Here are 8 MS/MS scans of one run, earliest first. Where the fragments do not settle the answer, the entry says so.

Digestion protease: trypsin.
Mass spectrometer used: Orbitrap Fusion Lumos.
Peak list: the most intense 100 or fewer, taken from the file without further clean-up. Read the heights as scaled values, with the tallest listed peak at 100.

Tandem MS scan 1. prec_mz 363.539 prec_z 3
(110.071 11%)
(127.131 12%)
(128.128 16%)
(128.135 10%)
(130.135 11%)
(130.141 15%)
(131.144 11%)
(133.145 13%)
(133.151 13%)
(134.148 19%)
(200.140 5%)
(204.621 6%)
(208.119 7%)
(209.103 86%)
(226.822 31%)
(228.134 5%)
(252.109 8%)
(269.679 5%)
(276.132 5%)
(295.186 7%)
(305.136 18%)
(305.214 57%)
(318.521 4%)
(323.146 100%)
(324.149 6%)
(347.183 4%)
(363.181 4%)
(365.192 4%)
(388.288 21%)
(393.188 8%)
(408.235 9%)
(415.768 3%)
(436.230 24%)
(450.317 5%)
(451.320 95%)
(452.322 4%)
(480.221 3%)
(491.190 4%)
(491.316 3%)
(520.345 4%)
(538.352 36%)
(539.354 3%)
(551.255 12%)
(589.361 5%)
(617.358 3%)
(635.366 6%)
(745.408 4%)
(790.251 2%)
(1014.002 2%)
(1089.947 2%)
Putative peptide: AHNLDSK(+304.21)
P(correct): 0.98
Also possible: none close
Species: Bdellovibrio bacteriovorus; Order not shown by the fragments: A1-H2
Fragment assignments: 110.07 imm H, 127.13 tag reporter, 128.13 tag reporter, 128.14 tag reporter, 130.14 tag reporter, 130.14 tag reporter, 131.14 tag reporter, 133.15 tag reporter, 133.15 tag reporter, 134.15 tag reporter, 200.14 internal-NL-CO, 209.10 b2, 228.13 internal-NL, 252.11 internal-HN, 269.68 y2++, 276.13 b5++, 305.14 b3-H2O, 305.21 whole tag, 323.15 b3, 324.15 b3 isotope, 365.19 internal-HNL, 408.24 a4, 436.23 b4, 451.32 y1, 452.32 y1 isotope, 480.22 internal-HNLD, 520.35 y2-H2O, 538.35 y2, 539.35 y2 isotope, 551.26 b5, 635.37 y3-H2O

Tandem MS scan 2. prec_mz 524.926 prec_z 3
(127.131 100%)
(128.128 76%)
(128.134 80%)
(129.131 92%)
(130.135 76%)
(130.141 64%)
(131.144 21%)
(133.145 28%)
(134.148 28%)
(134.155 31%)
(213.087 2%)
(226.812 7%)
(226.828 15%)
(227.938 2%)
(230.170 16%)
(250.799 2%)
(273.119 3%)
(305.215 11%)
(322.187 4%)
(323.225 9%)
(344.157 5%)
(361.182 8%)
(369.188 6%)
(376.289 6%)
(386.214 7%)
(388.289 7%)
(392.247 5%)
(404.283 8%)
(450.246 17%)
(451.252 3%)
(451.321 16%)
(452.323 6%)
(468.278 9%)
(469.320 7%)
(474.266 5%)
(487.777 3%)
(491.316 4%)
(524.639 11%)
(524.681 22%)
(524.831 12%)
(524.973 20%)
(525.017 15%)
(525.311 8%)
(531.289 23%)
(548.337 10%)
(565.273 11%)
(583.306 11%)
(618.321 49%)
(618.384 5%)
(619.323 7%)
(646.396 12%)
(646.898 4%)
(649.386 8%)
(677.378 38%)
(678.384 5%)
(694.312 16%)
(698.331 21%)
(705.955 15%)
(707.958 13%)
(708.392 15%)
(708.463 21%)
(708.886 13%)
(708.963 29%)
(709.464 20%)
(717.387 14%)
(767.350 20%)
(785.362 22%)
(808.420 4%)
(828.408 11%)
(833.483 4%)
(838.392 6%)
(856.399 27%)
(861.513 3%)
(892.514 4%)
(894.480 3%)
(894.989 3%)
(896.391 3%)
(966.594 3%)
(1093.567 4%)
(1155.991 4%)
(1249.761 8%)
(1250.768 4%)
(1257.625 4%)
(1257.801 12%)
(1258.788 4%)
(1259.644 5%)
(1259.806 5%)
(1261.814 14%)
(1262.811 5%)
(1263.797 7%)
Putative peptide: (+304.21)-SVGEMAEN(+0.98)QFR
P(correct): 0.95
Also possible: none close
Order not shown by the fragments: F10-R11
Fragment assignments: 127.13 tag reporter, 128.13 tag reporter, 128.13 tag reporter, 129.13 tag reporter, 130.14 tag reporter, 130.14 tag reporter, 131.14 tag reporter, 133.15 tag reporter, 134.15 tag reporter, 134.16 tag reporter, 305.22 whole tag, 322.19 y2, 392.25 b1, 450.25 y3, 451.25 y3 isotope, 491.32 b2, 548.34 b3, 565.27 y4, 649.39 a4, 677.38 b4, 678.38 b4 isotope, 694.31 y5, 808.42 b5, 896.39 y7

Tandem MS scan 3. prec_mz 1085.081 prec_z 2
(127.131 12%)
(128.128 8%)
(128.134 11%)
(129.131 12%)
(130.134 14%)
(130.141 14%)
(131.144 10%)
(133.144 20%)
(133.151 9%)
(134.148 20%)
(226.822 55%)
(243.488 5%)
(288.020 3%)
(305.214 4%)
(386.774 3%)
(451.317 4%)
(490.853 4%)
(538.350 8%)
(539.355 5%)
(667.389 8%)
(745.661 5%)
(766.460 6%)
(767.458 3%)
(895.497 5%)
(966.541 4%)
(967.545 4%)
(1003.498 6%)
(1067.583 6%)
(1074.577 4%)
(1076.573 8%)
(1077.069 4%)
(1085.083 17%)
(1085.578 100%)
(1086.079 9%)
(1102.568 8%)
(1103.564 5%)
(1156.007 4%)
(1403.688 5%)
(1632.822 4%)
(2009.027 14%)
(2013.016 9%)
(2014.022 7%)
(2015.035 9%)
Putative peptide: (+304.21)-SELD(-18.01)NGTVTAEVESK(+304.21)
P(correct): 0.35
Also possible: (+304.21)-SELDNGT(-18.01)VTAEVESK(+304.21) 0.25; (+304.21)-S(-18.01)ELDNGTVTAEVESK(+304.21) 0.15; (+304.21)-SE(-18.01)LDNGTVTAEVESK(+304.21) 0.15
Species: Bdellovibrio bacteriovorus
Fragment assignments (top candidate): 127.13 tag reporter, 128.13 tag reporter, 128.13 tag reporter, 129.13 tag reporter, 130.13 tag reporter, 130.14 tag reporter, 131.14 tag reporter, 133.14 tag reporter, 133.15 tag reporter, 134.15 tag reporter, 305.21 whole tag, 451.32 y1, 538.35 y2, 539.36 y2 isotope, 667.39 y3, 766.46 y4, 767.46 y4 isotope, 895.50 y5, 966.54 y6, 967.55 y6 isotope, 1003.50 b7, 1067.58 y7, 1074.58 a8, 1076.57 p-NH3++, 1077.07 p-NH3++ isotope, 1102.57 b8, 1103.56 b8 isotope, 1403.69 b11

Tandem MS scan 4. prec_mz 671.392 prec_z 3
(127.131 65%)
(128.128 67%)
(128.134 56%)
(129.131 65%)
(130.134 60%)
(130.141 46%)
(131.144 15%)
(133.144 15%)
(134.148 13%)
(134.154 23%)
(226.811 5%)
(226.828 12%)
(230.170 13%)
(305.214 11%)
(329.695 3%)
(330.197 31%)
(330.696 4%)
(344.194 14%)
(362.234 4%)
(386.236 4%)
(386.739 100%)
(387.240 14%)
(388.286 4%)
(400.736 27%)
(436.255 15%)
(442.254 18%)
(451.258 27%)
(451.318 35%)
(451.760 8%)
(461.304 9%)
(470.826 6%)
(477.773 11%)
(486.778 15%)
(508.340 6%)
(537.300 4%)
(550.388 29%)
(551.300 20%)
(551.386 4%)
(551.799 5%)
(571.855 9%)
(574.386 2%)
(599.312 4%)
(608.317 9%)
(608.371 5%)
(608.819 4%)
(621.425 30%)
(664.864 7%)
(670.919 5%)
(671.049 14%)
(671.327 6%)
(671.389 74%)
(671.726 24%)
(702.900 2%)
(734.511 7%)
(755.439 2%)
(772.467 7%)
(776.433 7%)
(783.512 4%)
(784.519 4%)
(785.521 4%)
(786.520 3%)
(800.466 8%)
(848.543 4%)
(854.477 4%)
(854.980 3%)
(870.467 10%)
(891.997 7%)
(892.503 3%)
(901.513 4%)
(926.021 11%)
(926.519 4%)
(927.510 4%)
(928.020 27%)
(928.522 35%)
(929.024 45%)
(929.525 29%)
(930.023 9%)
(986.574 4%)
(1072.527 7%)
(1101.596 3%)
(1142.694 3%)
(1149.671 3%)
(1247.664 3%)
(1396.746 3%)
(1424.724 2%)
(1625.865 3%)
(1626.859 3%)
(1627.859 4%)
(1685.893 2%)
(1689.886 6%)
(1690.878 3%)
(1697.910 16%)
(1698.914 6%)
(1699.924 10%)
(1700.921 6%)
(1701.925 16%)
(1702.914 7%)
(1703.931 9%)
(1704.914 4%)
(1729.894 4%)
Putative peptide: (+304.21)-GVFFDSDK(+304.21)GK(+304.21)
P(correct): 0.90
Also possible: none close
Order not shown by the fragments: S6-D7
Fragment assignments: 127.13 tag reporter, 128.13 tag reporter, 128.13 tag reporter, 129.13 tag reporter, 130.13 tag reporter, 130.14 tag reporter, 131.14 tag reporter, 133.14 tag reporter, 134.15 tag reporter, 134.15 tag reporter, 305.21 whole tag, 362.23 b1, 451.32 y1, 461.30 b2, 470.83 y3++, 508.34 y2, 571.86 y5++, 608.37 b3, 671.39 p+++, 671.73 p+++ isotope, 702.90 y7++, 755.44 b4, 776.43 y8++, 870.47 b5, 1072.53 b7, 1142.69 y5

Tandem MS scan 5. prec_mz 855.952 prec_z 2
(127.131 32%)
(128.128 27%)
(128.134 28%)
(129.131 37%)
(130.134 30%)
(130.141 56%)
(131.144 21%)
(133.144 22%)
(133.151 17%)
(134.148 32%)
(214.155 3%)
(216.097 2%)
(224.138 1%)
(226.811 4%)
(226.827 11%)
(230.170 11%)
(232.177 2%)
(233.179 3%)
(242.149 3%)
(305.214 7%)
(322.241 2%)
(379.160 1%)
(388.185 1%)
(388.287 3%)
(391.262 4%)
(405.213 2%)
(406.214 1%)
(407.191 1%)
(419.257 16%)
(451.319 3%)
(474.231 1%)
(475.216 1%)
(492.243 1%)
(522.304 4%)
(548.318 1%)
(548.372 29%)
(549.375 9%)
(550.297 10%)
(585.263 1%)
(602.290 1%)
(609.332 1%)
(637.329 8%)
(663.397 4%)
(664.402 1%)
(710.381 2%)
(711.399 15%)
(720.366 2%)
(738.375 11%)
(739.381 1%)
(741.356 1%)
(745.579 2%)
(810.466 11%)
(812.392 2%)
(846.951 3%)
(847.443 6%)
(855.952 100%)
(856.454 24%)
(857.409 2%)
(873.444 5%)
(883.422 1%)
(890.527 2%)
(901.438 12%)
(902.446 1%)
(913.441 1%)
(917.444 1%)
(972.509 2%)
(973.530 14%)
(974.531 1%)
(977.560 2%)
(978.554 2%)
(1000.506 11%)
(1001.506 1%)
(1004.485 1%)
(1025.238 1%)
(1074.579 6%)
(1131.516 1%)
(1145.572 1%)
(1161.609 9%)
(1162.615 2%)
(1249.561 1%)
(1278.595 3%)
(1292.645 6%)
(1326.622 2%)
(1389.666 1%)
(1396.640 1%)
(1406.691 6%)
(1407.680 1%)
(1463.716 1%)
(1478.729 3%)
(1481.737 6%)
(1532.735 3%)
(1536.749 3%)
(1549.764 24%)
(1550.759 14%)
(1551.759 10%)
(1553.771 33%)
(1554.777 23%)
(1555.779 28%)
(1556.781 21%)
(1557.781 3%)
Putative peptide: (+304.21)-NMSTYVD(-18.01)YK(+304.21)
P(correct): 0.90
Also possible: none close
Order not shown by the fragments: D7-Y8
Fragment assignments: 127.13 tag reporter, 128.13 tag reporter, 128.13 tag reporter, 129.13 tag reporter, 130.13 tag reporter, 130.14 tag reporter, 131.14 tag reporter, 133.14 tag reporter, 133.15 tag reporter, 134.15 tag reporter, 305.21 whole tag, 391.26 a1, 419.26 b1, 451.32 y1, 522.30 a2, 550.30 b2, 609.33 a3, 637.33 b3, 710.38 a4, 711.40 y3, 720.37 b4-H2O, 738.38 b4, 739.38 b4 isotope, 810.47 y4, 846.95 p-H2O++, 847.44 p-NH3++, 855.95 p++, 856.45 p++ isotope, 873.44 a5, 883.42 b5-H2O, 901.44 b5, 902.45 b5 isotope, 972.51 a6, 973.53 y5, 974.53 y5 isotope, 1000.51 b6, 1001.51 b6 isotope, 1074.58 y6, 1161.61 y7, 1162.62 y7 isotope, 1292.65 y8

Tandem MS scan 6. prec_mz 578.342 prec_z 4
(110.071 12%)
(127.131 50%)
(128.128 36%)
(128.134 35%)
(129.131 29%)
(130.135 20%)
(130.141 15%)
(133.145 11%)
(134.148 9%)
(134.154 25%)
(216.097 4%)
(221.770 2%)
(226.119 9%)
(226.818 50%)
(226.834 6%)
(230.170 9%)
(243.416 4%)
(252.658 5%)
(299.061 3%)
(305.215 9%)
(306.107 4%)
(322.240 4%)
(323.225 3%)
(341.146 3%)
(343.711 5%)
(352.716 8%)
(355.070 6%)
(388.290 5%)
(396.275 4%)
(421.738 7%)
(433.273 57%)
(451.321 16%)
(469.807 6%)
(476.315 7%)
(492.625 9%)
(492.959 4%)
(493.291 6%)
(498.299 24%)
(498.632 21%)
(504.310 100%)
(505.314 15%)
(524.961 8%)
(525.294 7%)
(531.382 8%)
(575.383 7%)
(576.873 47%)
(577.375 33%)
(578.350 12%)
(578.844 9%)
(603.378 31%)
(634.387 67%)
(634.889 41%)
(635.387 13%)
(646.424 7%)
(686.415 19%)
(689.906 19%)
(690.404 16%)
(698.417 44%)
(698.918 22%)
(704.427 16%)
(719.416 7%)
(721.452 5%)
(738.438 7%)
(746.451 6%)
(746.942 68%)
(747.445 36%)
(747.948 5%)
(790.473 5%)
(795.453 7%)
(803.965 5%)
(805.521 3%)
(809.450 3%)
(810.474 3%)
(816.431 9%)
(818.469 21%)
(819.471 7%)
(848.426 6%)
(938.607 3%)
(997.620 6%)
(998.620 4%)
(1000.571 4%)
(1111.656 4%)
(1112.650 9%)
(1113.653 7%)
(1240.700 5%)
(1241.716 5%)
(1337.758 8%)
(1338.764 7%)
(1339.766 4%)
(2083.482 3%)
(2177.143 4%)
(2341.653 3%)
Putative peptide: (+304.21)-QAVTNPQN(+0.98)TLFAIK(+304.21)R
P(correct): 0.90
Also possible: none close
Order not shown by the fragments: N8-L10, A12-R15
Fragment assignments: 127.13 tag reporter, 128.13 tag reporter, 128.13 tag reporter, 129.13 tag reporter, 130.14 tag reporter, 130.14 tag reporter, 133.15 tag reporter, 134.15 tag reporter, 134.15 tag reporter, 216.10 internal-TN, 226.12 internal-PQ, 305.22 whole tag, 341.15 internal-PQN(+0.98), 396.28 y4++, 433.27 b1, 469.81 y5++, 476.32 a2, 498.30 y10+++, 498.63 y10+++ isotope, 504.31 b2, 505.31 b2 isotope, 575.38 a3, 603.38 b3, 634.39 y8++, 634.89 y8++ isotope, 635.39 y8++ 2nd isotope, 686.42 b4-H2O, 689.91 y9-NH3++, 690.40 y9-NH3++ isotope, 698.42 y9++, 698.92 y9++ isotope, 704.43 b4, 746.94 y10++, 747.45 y10++ isotope, 747.95 y10++ 2nd isotope, 790.47 a5, 795.45 y11-NH3++, 803.97 y11++, 818.47 b5, 819.47 b5 isotope, 938.61 y5

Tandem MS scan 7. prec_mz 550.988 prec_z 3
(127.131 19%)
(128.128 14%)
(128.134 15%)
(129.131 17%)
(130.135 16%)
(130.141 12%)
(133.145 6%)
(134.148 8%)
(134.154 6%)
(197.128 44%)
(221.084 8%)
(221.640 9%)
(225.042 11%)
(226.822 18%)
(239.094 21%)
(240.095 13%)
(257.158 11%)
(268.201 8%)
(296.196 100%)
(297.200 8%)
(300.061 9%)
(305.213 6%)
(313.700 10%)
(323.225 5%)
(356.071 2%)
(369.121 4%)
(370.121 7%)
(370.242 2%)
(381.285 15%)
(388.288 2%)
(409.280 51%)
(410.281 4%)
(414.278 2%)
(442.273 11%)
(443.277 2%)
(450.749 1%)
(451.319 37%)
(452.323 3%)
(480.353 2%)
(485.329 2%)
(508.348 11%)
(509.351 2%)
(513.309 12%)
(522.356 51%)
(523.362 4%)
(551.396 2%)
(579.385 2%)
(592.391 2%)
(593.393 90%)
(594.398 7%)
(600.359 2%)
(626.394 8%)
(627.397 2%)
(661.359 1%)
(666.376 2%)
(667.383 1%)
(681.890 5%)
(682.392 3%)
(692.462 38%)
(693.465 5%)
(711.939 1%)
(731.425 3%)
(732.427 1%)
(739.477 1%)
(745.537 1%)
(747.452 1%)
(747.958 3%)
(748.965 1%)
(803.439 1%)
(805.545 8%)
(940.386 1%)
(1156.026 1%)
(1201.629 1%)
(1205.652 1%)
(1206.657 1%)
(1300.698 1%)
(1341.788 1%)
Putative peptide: (+304.21)-METRSIIARPVA via the M+3 peak
P(correct): 0.40
Also possible: another sequence or form 0.60
Fragment assignments: 127.13 tag reporter, 128.13 tag reporter, 128.13 tag reporter, 129.13 tag reporter, 130.14 tag reporter, 130.14 tag reporter, 133.15 tag reporter, 134.15 tag reporter, 134.15 tag reporter, 221.64 y4++, 257.16 y5++, 305.21 whole tag, 313.70 y6++, 370.24 y7++, 442.27 y4, 443.28 y4 isotope, 513.31 y5, 626.39 y6, 627.40 y6 isotope, 681.89 b9++, 682.39 b9++ isotope, 739.48 y7

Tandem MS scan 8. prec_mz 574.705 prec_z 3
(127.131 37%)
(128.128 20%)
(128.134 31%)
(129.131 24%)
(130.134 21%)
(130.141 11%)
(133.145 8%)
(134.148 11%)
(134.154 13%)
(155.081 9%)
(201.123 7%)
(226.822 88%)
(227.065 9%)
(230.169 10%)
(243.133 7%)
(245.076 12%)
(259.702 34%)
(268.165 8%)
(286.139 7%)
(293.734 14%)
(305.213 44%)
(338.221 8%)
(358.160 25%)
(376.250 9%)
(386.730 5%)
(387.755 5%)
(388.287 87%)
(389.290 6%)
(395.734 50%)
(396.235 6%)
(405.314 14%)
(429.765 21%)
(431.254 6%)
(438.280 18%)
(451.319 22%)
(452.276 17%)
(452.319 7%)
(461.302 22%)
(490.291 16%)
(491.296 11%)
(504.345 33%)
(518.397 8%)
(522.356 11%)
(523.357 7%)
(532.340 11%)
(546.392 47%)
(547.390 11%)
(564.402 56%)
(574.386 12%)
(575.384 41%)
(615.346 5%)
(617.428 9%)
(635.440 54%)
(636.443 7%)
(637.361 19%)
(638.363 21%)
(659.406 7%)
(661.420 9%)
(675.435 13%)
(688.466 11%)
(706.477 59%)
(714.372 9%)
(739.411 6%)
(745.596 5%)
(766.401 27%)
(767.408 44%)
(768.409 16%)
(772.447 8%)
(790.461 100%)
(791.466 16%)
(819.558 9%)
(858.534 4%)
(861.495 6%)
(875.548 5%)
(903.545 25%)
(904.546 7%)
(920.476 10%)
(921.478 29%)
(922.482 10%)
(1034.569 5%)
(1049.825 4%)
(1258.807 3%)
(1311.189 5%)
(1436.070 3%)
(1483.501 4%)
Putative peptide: K(+304.21)LEDLLAAK(+304.21)L
P(correct): 0.90
Also possible: (+304.21)-KLEDLLAAK(+304.21)L 0.10
Order not shown by the fragments: K1-L2, K9-L10
Fragment assignments (top candidate): 127.13 tag reporter, 128.13 tag reporter, 128.13 tag reporter, 129.13 tag reporter, 130.13 tag reporter, 130.14 tag reporter, 133.15 tag reporter, 134.15 tag reporter, 134.15 tag reporter, 305.21 whole tag, 338.22 b3++, 358.16 internal-LED, 386.73 b4-H2O++, 395.73 b4++, 396.24 b4++ isotope, 405.31 a1, 452.28 b5++, 518.40 a2, 546.39 b2, 564.40 y2, 575.38 internal-AAK(+304.21), 617.43 y3-H2O, 635.44 y3, 636.44 y3 isotope, 675.44 b3, 688.47 y4-H2O, 706.48 y4, 772.45 b4-H2O, 790.46 b4, 791.47 b4 isotope, 819.56 y5, 875.55 a5, 903.55 b5, 904.55 b5 isotope